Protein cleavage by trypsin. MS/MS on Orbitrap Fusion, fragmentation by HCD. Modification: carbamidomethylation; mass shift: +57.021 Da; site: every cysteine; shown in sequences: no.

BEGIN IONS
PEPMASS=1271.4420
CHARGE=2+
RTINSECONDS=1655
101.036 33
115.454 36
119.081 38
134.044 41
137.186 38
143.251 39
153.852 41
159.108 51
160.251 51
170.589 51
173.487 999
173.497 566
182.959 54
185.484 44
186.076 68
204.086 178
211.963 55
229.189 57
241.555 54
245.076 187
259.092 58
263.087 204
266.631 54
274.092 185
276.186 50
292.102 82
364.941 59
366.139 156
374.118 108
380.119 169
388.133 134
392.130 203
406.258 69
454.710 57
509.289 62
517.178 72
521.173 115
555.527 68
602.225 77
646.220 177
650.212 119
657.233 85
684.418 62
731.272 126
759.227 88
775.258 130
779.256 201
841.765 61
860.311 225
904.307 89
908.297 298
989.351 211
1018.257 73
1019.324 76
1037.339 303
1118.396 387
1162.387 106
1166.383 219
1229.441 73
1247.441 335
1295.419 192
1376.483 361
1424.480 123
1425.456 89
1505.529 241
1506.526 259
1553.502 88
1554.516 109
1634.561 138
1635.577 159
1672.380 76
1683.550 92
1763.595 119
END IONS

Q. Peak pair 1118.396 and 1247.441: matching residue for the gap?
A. The peaks are 129.045 apart, matching glutamate (E) with residue mass 129.043.

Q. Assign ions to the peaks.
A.
- 134.044: y1
- 245.076: y2-18
- 259.092: int(EE)
- 263.087: y2
- 374.118: y3-18
- 388.133: int(EEE)
- 392.130: y3
- 517.178: int(EEEE)
- 521.173: y4
- 602.225: b5
- 650.212: y5
- 731.272: b6
- 779.256: y6
- 860.311: b7
- 908.297: y7
- 989.351: b8
- 1019.324: y8-18
- 1037.339: y8
- 1118.396: b9
- 1166.383: y9
- 1229.441: b10-18
- 1247.441: b10
- 1295.419: y10
- 1376.483: b11
- 1424.480: y11
- 1505.529: b12
- 1506.526: b12 M+1
- 1553.502: y12
- 1554.516: y12 M+1
- 1634.561: b13
- 1635.577: b13 M+1
- 1763.595: b14

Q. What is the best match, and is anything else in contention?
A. VEEEDEEEEEEEEEEEEEED
How sure: 0.99

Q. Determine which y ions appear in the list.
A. y1, y2, y3, y4, y5, y6, y7, y8, y9, y10, y11 and y12.

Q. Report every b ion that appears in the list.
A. b5, b6, b7, b8, b9, b10, b11, b12, b13 and b14.